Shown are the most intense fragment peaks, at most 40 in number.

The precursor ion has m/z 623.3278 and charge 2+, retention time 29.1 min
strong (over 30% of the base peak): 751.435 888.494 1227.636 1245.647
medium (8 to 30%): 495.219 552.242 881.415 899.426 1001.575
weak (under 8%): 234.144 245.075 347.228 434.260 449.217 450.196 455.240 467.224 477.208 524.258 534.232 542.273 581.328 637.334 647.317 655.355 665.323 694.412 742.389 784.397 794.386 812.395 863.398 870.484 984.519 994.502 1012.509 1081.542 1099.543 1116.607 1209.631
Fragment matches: 234.144 y2 +SK; 347.228 y3 +L; 434.260 y4 +S; 581.328 y5 +F; 694.412 y6 +L; 751.435 y7 +G; 888.494 y8 +H; 1001.575 y9 +I; 1116.607 y10 +D; 245.075 b2 +ED; 495.219 b4 +IH; 552.242 b5 +G; 665.323 b6 +L; 812.395 b7 +F; 899.426 b8 +S; 1012.509 b9 +L; 1099.543 b10 +S; 870.484 y8-H2O; 477.208 b4-H2O; 534.232 b5-H2O; 647.317 b6-H2O; 794.386 b7-H2O; 881.415 b8-H2O; 994.502 b9-H2O; 467.224 a4; 637.334 a6; 784.397 a7; 984.519 a9; 1245.647 precursor; 455.240 int HGLF
Likeliest peptide: EDIHGLFSLSK
Posterior probability: 0.99
Next best: none in contention
Modified residues: none
Chemical formula: C56H88N14O18
Precursor mass error: +0.8 ppm
Matched intensity: 84%
Backbone bonds with an ion: 10 of 10
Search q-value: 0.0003
Source protein: Eukaryotic translation initiation factor 3 subunit A (Eif3a, P23116)
Location: 254-264
Taxon: Mus musculus
Neutral mass: 1244.641 Da

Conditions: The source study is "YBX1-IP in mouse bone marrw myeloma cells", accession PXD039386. The sample analysed here came from Mus musculus. Recorded for this sample: material: bone marrow myeloma cells; treatment: immunoprecipitation with anti-YBX1 antibody; extract: YBX1 immunoprecipitate, in-gel trypsin digest. Proteolysis: trypsin. Acquisition details: instrument Q Exactive HF, fragmentation CID.